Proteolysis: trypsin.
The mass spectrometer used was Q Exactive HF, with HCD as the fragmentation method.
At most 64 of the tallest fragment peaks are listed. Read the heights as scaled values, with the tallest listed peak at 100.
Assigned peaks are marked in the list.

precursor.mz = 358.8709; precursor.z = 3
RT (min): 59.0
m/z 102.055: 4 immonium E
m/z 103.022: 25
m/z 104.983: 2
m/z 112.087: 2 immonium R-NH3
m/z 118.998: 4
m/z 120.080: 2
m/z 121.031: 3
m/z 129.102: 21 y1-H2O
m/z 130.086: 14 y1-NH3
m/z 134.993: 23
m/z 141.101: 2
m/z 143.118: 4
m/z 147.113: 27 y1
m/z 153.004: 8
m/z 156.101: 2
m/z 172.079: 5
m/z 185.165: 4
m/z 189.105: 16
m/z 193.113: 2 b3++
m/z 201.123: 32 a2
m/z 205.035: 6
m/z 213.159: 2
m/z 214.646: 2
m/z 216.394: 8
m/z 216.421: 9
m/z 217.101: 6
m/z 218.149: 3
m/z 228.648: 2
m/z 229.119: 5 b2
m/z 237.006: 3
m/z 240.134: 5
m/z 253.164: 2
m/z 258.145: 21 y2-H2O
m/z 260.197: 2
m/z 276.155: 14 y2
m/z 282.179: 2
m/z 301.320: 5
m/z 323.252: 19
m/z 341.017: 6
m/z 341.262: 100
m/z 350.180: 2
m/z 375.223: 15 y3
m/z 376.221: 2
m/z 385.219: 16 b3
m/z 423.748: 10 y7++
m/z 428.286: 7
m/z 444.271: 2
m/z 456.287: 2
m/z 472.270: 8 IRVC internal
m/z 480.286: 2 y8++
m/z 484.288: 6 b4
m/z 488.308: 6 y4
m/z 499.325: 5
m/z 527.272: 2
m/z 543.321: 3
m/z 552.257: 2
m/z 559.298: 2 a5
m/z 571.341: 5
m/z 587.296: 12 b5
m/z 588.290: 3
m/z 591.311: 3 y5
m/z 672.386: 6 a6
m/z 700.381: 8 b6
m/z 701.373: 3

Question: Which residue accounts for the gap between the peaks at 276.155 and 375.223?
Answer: The spacing comes out at 99.068. That corresponds to valine (V), residue mass 99.068.

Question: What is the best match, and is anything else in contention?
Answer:
- DIRVCLVEK (0.99)